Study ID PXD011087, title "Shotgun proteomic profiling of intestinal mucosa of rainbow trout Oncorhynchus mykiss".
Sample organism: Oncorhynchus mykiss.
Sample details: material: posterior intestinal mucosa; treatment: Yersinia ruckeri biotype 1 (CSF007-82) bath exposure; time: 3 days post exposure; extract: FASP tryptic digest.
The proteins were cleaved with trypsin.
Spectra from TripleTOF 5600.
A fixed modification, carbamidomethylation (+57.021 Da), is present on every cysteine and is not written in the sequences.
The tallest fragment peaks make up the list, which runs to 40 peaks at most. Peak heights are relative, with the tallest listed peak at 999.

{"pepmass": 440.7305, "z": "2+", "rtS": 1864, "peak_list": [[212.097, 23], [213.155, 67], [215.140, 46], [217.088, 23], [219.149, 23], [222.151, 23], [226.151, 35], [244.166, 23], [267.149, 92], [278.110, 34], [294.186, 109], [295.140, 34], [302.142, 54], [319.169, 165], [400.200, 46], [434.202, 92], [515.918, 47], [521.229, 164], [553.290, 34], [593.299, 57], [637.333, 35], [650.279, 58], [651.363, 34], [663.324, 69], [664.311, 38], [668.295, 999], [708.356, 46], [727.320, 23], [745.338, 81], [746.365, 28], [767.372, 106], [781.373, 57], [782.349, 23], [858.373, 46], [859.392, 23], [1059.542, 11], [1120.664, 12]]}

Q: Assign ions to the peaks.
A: 319.169 y3, 434.202 y4, 521.229 y5, 668.295 y6, 767.372 y7, 302.142 y3-NH3, 650.279 y6-H2O

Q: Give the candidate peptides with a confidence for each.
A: IVFSDGSR
Match probability: 0.99

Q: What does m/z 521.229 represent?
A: It is y5 at m/z 521.229: the last 5 residues (SDGSR), charge 1+.